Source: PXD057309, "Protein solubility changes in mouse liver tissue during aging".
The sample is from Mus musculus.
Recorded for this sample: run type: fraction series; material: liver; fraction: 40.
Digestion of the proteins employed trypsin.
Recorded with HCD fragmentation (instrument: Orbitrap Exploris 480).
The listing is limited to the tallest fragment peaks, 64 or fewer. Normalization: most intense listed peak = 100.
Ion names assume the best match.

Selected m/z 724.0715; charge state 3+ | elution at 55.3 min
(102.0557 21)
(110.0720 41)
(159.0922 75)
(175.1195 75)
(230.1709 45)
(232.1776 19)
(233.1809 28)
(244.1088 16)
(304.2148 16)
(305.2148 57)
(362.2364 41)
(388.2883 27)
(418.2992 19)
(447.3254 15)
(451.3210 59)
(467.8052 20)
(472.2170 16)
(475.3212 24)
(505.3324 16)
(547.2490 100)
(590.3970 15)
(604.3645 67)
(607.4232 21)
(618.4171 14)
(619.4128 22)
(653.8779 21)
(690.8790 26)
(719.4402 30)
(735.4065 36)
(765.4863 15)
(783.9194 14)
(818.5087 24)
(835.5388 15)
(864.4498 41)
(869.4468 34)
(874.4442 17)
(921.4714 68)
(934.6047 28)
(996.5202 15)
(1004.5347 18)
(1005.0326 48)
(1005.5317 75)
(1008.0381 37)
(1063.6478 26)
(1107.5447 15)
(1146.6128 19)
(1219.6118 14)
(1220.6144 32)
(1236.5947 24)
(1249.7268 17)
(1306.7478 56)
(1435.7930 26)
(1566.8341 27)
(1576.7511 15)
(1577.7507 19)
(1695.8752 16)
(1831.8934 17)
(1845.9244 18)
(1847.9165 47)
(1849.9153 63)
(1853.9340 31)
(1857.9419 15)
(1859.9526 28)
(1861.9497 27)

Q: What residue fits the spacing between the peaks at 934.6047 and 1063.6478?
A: Between the peaks lies a gap of 129.0431, matching glutamate (E), for which the residue mass is 129.0426.

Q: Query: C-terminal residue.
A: That is lysine (K).

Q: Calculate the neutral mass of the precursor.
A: Evaluating 3 × (m/z − 1.00728) gives 2169.193 Da.

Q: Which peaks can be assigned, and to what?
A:
- immonium W, 159.0922
- b6, 921.4714
- b3, 604.3645
- y1, 451.3210
- cleaved tag, 305.2148
- y8, 1306.7478
- b5, 864.4498
- b1, 362.2364
- b4, 735.4065
- y3-NH3, 719.4402
- y5, 934.6047
- y10, 1566.8341
- y9, 1435.7930
- y6, 1063.6478
- y4-NH3, 818.5087
- b2, 475.3212
- b8, 1236.5947
- y2, 607.4232
- immonium E, 102.0557
- y8^2, 653.8779
- y5^2, 467.8052
- y7, 1249.7268
- y2^2, 304.2148
- y11, 1695.8752
- int(GW), 244.1088
- int(GWEV), 472.2170
- y4, 835.5388
- a2, 447.3254
- y2-NH3, 590.3970
- b7, 1107.5447
- y10^2, 783.9194

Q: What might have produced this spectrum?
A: (tmtpro)-GLEMEGWEVVERK(tmtpro) (confidence 99%)

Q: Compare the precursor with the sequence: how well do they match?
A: m/z (calc) = 724.0656; error = +8.2 ppm.

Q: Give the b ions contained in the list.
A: b1, b2, b3, b4, b5, b6, b7 and b8.

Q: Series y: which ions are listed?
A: y1, y2, y4, y5, y6, y7, y8, y9, y10 and y11.

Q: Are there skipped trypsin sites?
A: 1: after R12.